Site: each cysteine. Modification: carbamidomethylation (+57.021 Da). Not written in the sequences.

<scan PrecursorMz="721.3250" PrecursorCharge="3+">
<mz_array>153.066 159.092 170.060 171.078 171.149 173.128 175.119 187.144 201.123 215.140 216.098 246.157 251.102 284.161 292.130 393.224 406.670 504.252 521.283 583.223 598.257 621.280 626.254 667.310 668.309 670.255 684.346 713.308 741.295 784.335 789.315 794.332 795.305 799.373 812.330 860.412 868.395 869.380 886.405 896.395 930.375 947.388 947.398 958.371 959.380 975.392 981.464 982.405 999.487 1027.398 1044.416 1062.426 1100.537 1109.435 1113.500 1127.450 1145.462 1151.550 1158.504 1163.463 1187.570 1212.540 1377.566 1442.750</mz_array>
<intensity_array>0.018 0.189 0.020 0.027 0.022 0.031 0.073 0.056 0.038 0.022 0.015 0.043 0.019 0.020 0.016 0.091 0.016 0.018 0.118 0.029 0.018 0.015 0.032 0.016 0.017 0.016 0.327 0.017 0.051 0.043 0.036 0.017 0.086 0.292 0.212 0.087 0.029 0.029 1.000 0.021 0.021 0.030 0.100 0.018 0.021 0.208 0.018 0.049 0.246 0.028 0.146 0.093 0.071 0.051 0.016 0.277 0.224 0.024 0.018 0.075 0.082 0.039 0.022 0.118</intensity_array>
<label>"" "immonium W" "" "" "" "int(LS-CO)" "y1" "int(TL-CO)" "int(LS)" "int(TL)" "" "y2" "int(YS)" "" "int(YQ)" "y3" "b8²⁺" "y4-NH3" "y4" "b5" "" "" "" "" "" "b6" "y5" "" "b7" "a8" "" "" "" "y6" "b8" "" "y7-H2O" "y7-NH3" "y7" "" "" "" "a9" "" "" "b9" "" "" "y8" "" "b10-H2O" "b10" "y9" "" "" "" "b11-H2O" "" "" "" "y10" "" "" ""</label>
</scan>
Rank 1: WGDSHSAAYSTLSDYQFAR
Probability: 0.99
Other candidates: -
Molecular formula: C96H132N26O32 | Matched intensity: 75% | Bond coverage: 14 of 18 | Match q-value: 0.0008 | Observed mass: 2160.953 Da

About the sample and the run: The sample under study is from Arabidopsis thaliana. Enzymatic digestion was performed using trypsin. The mass spectrometer was Q Exactive HF. Peaks come from MaxQuant's processed lists, in which most multiply charged fragments are given as 1+.